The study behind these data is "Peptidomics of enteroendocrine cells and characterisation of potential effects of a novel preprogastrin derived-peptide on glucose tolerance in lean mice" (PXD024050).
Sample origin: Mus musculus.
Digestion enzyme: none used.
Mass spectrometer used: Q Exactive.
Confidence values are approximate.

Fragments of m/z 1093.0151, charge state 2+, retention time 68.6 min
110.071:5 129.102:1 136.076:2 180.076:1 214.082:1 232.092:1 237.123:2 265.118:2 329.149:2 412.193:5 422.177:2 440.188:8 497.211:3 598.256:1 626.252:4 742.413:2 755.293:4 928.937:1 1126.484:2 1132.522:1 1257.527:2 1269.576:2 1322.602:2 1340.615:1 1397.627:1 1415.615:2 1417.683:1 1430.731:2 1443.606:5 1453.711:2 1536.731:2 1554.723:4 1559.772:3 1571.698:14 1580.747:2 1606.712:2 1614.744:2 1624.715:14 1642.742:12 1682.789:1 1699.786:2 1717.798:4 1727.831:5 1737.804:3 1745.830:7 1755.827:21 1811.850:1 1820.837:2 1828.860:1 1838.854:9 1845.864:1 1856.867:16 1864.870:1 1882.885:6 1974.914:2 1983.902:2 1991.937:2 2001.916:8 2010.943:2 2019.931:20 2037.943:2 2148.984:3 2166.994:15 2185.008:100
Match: SSGAHGEEGSARMWKALTYF, probability 99%
PTMs: none
Formula: C96H141N27O30S
Calculated mass: 2184.0058 Da
Cleavages seen: 15 of 19
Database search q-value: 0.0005
Measured neutral mass: 2184.016 Da
Order not fixed by the main ion series: G9-R12
Peak identities:
* 329.149 = y2
* 742.413 = y6
* 1430.731 = y12
* 1559.772 = y13
* 1745.830 = y15
* 1882.885 = y16
* 2010.943 = y18
* 232.092 = b3
* 440.188 = b5
* 497.211 = b6
* 626.252 = b7
* 755.293 = b8
* 1126.484 = b12
* 1257.527 = b13
* 1443.606 = b14
* 1571.698 = b15
* 1642.742 = b16
* 1755.827 = b17
* 1856.867 = b18
* 928.937 = b18++
* 2019.931 = b19
* 1727.831 = y15-H2O
* 1864.870 = y16-H2O
* 214.082 = b3-H2O
* 422.177 = b5-H2O
* 1624.715 = b16-H2O
* 1737.804 = b17-H2O
* 1838.854 = b18-H2O
* 2001.916 = b19-H2O
* 412.193 = a5
* 598.256 = a7
* 1415.615 = a14
* 1614.744 = a16
* 1991.937 = a19
* 2185.008 = p
* 237.123 = int TY-CO
* 265.118 = int TY
* 110.071 = immonium H
* 136.076 = immonium Y